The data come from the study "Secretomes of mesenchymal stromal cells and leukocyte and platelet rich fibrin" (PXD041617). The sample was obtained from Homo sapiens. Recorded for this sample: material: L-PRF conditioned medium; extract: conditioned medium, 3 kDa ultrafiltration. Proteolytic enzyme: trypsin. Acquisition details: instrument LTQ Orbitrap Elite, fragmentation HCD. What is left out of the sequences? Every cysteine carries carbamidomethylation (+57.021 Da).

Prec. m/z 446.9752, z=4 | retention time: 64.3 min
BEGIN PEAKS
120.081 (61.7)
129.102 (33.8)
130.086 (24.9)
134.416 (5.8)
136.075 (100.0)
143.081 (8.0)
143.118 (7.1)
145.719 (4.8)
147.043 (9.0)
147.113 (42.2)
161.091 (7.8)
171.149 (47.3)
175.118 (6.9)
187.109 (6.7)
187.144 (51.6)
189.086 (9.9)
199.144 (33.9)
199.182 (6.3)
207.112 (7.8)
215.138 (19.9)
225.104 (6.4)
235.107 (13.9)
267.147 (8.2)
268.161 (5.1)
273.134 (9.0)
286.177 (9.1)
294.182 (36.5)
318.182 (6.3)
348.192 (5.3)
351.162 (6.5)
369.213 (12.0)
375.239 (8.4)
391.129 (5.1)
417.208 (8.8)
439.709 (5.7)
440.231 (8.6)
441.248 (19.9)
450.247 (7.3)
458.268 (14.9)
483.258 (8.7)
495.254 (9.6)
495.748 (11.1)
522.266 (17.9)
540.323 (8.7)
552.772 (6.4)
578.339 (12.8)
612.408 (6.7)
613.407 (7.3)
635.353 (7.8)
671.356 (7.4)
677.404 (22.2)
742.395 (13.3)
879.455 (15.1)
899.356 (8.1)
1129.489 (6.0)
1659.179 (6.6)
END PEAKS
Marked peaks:
147.113,y1 +K
294.182,y2 +F
441.248,y3 +F
540.323,y4 +V
671.356,y5 +M
742.395,y6 +A
879.455,y7 +H
440.231,y7²⁺
199.144,b2 +VV
286.177,b3 +S
129.102,y1-H2O
130.086,y1-NH3
495.748,y8-NH3²⁺
552.772,y9-NH3²⁺
369.213,b4-H2O
483.258,b5-H2O
171.149,a2
161.091,int ST-CO
187.109,int VS
189.086,int ST
120.081,Imm-F
136.075,Imm-Y
Likeliest peptide: VVSTNYNQHAMVFFK (0.99)
Molecular formula: C82H121N21O22S; Mass error: +0.1 ppm; Explained intensity: 60%; Cleavages seen: 9 of 14; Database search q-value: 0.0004; Taxon: Homo sapiens; Order not shown by the fragments: T4-Q8